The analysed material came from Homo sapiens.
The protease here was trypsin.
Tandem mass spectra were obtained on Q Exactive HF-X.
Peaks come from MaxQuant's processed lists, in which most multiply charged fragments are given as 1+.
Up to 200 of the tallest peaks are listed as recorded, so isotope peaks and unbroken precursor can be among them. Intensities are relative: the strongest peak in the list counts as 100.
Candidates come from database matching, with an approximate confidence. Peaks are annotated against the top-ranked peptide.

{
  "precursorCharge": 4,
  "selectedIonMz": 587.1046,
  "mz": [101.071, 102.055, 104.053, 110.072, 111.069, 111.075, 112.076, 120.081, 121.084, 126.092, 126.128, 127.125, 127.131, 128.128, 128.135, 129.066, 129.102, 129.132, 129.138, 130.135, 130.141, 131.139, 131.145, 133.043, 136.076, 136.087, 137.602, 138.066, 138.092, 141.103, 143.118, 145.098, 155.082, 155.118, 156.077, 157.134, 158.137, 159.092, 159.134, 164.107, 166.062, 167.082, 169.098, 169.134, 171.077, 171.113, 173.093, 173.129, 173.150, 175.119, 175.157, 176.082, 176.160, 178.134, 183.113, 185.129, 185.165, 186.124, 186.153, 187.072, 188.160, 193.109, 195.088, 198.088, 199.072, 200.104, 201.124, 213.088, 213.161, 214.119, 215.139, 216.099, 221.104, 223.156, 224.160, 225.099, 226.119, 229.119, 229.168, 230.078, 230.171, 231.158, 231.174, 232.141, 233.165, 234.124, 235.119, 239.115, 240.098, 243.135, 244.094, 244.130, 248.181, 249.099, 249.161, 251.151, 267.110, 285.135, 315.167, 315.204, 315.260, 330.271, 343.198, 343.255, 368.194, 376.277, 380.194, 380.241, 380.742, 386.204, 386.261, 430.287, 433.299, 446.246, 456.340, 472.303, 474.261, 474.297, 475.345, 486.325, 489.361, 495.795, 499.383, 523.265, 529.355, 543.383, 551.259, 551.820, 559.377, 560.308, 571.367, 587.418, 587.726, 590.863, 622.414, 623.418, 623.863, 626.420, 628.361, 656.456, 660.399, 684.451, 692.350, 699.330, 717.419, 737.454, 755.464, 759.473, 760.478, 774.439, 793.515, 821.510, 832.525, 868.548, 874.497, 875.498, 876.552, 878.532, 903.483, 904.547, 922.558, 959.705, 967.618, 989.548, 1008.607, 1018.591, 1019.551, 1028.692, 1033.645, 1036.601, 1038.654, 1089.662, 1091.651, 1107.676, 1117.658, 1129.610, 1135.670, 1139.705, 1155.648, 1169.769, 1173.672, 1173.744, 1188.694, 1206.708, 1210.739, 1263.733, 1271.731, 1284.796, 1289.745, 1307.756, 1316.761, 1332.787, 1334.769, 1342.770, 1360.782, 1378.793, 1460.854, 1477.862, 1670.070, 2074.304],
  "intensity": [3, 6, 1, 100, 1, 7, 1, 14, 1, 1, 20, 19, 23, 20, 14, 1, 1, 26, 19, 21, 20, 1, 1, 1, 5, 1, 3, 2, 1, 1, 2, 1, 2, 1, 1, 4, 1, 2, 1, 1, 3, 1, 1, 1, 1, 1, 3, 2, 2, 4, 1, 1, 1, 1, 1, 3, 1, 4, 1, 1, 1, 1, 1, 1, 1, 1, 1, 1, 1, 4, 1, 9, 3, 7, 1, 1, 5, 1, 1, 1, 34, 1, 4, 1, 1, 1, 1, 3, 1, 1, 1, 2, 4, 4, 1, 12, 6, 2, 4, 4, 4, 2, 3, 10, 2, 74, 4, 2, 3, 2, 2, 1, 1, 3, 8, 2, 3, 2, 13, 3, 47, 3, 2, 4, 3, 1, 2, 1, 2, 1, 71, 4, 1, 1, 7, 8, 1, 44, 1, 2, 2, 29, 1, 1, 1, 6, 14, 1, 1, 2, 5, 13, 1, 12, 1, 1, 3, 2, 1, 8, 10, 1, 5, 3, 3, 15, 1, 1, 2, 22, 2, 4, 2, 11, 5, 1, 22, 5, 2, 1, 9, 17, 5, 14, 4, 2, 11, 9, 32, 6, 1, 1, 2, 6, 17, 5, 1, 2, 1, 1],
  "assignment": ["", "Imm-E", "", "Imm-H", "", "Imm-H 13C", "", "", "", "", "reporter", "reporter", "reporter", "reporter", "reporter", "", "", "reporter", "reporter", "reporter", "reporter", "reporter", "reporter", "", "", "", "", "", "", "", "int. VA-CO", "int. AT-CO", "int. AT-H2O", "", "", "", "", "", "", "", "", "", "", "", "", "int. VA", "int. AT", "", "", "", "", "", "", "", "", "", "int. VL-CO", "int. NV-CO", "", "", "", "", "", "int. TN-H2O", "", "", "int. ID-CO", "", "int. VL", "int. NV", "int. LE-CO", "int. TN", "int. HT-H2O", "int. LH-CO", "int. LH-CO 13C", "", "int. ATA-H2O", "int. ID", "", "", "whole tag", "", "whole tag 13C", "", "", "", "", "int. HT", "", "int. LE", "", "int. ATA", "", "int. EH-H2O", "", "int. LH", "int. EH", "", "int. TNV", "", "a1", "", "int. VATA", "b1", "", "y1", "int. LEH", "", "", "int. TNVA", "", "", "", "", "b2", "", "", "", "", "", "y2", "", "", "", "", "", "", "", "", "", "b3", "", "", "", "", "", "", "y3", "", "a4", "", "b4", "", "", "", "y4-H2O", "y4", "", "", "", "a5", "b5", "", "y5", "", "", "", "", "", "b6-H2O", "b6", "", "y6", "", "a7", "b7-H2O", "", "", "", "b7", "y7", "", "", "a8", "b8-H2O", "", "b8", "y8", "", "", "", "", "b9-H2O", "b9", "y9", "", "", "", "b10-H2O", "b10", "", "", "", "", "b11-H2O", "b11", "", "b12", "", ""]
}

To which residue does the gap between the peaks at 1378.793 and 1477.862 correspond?
The residue mass of valine (V) is 99.068, which matches the gap of 99.069.

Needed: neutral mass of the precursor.
In daltons, 2344.389, from (m/z − 1.00728) × 4.

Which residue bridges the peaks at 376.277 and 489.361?
The separation is 113.084, consistent with leucine or isoleucine (L/I) at residue mass 113.084.

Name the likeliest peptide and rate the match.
{"(+229.16)-LIDLHTNVATAVLEHIK(+229.16)": "99%"}

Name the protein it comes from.
Sec1 family domain-containing protein 1 (SCFD1, Q8WVM8), residues 398 to 414.